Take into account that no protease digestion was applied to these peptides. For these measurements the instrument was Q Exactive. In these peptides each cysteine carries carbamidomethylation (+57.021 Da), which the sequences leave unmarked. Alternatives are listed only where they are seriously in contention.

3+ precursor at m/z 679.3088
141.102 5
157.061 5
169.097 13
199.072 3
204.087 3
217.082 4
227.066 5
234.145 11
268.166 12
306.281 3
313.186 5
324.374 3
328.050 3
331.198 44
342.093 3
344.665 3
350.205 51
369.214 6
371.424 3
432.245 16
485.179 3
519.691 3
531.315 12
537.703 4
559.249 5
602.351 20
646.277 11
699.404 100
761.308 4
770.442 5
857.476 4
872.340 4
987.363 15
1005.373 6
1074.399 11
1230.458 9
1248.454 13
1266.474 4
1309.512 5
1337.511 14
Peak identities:
234.145,y2
331.198,y3
432.245,y4
531.315,y5
602.351,y6
699.404,y7
350.205,y7++
770.442,y8
857.476,y9
1005.373,b9
1266.474,b12
1337.511,b13
313.186,y3-H2O
227.066,b2-H2O
342.093,b3-H2O
872.340,b8-H2O
987.363,b9-H2O
1074.399,b10-H2O
537.703,b10-H2O++
1248.454,b12-H2O
217.082,a2
1309.512,a13
141.102,internal AP-CO
169.097,internal AP
268.166,internal PAV
369.214,internal PAVT
Rank 1: EDDSGRETDSSSAPAVTPSK (probable)
Modifications: none
Molecular formula: C80H130N24O38
Theoretical neutral mass: 2034.8978 Da
Precursor error: +3.3 ppm
Bond coverage: 9 of 19
From protein: Ubiquitin carboxyl-terminal hydrolase 14 (Usp14, Q9JMA1)
Protein positions: 219-238
Taxon: Mus musculus
Neutral mass: 2034.905 Da
Order not shown by the fragments: E1-D9, S19-K20